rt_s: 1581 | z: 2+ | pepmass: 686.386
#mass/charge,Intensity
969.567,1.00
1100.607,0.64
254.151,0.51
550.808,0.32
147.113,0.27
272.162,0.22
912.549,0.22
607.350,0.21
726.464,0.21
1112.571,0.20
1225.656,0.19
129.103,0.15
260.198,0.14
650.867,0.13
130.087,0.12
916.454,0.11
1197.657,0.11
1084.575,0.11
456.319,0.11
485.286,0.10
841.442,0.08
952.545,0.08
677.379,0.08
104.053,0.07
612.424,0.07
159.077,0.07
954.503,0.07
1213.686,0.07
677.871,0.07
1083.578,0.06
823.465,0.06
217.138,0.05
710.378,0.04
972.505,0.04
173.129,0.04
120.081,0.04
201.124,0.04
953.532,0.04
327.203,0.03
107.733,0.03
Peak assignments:
* 147.113 = y1 +K
* 260.198 = y2 +I
* 456.319 = y4 +PV
* 612.424 = y5 +R
* 726.464 = y6 +N
* 912.549 = y7 +W
* 969.567 = y8 +G
* 485.286 = y8++
* 1100.607 = y9 +M
* 550.808 = y9++
* 1213.686 = y10 +I
* 607.350 = y10++
* 650.867 = y11++ +S
* 159.077 = b2 +AS
* 272.162 = b3 +I
* 916.454 = b8
* 1112.571 = b10 +PV
* 1225.656 = b11 +I
* 129.103 = y1-H2O
* 130.087 = y1-NH3
* 952.545 = y8-NH3
* 1083.578 = y9-NH3
* 254.151 = b3-H2O
* 1084.575 = a10
* 1197.657 = a11
* 677.379 = parent-H2O++
* 677.871 = parent-NH3++
* 173.129 = SI-CO internal
* 201.124 = SI internal
* 104.053 = imm. M
Candidates, best first:
#1 ASIMGWNRPVIK (prob. 0.99)
Modifications: none
Chemical formula: C62H102N18O15S
Theoretical neutral mass: 1370.7493 Da
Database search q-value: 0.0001
Observed mass: 1370.757 Da
Residues the ladder does not order: P9-V10

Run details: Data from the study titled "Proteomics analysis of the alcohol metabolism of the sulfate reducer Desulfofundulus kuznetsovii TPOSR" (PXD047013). The origin of the sample is Desulfofundulus sp. TPOSR. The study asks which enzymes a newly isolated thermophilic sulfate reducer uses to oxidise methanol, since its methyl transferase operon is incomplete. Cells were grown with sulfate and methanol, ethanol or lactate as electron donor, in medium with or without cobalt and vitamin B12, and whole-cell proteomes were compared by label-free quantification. Sample details: strain: TPOSR (DSM 110707); genome: GCF_011393055.1; material: cells; treatment: lactate (20 mM) as electron donor; time: mid-exponential phase. The peptides result from digestion with trypsin. Spectra were acquired by HCD fragmentation; the instrument was Orbitrap Exploris 480.